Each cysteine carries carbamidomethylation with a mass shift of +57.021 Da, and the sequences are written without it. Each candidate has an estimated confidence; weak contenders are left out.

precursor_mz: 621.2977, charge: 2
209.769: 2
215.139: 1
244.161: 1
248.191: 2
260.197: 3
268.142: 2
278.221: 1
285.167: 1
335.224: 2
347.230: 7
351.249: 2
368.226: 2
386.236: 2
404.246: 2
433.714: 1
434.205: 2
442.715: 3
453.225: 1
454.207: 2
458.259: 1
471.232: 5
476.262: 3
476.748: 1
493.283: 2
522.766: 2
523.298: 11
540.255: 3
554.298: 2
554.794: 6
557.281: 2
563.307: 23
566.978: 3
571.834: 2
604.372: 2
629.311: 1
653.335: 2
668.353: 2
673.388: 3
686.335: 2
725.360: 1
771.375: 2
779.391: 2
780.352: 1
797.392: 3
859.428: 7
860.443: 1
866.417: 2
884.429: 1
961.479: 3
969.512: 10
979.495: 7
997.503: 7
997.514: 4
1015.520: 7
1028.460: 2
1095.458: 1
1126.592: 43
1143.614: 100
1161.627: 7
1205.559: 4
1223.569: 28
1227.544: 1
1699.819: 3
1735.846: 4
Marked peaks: y2+ at 260.197, b2-NH3+ at 268.142, b2+ at 285.167, y3+ at 347.230, b8-H3PO4++ at 442.715, b4-H2O+ at 453.225, b4-NH3+ at 454.207, y4-H2O+ at 458.259, b4+ at 471.232, y4+ at 476.262, b5-H3PO4+ at 540.255, y5+ at 604.372, b6-H3PO4+ at 668.353, y6-H3PO4+ at 673.388, y6+ at 771.375, b7-H3PO4+ at 797.392, b8-H3PO4+ at 884.429, b9-H3PO4+ at 997.503
Proposed sequence: QRADS(+79.97)KESLK (very likely)
Matched intensity: 14% | Bonds covered: 6 of 9 | Source protein: Microtubule-associated protein 1A (MAP1A, P78559) | Location: 315-324 | Protein's organism: Homo sapiens | Observed mass: 1240.581 Da | Order not fixed by the main ion series: Q1-R2, A3-D4, L9-K10

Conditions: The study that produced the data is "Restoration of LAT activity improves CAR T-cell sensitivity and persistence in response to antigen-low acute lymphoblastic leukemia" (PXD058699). Sample: Homo sapiens. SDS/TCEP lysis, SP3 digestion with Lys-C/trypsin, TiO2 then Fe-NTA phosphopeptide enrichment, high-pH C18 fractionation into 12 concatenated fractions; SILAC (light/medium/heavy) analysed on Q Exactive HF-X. The protein sample was treated with trypsin for digestion. Tandem mass spectra were obtained on Q Exactive HF-X. Where isotope peaks gave a fragment's charge, it was converted to its singly charged m/z.